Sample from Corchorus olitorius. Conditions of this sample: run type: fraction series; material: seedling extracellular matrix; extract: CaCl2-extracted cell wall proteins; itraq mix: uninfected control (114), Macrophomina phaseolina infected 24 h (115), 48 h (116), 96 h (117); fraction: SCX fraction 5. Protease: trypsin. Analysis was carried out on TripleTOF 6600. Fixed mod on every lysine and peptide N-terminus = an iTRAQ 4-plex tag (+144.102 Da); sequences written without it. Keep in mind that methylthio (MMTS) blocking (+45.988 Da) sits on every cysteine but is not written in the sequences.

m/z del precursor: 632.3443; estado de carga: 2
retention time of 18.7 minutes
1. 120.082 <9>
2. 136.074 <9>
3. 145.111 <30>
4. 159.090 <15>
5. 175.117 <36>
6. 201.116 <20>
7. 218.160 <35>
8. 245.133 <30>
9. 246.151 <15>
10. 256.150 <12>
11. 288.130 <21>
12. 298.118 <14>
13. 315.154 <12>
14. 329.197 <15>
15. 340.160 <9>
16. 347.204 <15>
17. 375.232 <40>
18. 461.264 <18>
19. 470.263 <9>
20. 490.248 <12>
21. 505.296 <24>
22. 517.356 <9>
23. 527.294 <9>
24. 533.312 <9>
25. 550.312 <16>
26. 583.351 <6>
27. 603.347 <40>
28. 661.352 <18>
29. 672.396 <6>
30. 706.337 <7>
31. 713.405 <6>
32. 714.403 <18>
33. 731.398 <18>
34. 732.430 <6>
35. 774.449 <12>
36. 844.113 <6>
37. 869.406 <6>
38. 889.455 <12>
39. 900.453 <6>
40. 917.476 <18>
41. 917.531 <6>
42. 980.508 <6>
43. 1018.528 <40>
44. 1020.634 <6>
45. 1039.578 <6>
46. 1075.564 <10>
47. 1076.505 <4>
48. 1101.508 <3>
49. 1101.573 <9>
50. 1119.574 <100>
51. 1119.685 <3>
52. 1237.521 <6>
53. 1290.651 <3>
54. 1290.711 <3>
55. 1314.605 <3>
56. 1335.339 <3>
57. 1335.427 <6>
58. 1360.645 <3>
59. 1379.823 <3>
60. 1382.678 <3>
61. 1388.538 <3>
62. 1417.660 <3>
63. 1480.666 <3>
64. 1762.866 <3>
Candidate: TTWQIDISR
Certainty: very high
Elemental formula: C53[13C]3H90N15[15N]O17 | Calculated mass: 1262.6741 Da | Matched intensity: 56% | Protein match: Uncharacterized protein (COLO4_36120, A0A1R3GB26) | Protein positions: 165-173 | Species: Corchorus olitorius
Matched peaks: {"cleaved tag": 145.111, "W immonium": 159.090, "y1": 175.117, "a1": 218.160, "y2-NH3": 245.133, "b1": 246.151, "int(TW)": 288.130, "b2-H2O": 329.197, "b2": 347.204, "y3": 375.232, "int(QIDI)": 470.263, "y4": 490.248, "a3": 505.296, "y5": 603.347, "b4": 661.352, "y6-H2O": 713.405, "y6-NH3": 714.403, "y6": 731.398, "b5": 774.449, "b6": 889.455, "y7-NH3": 900.453, "y7": 917.476, "y8": 1018.528}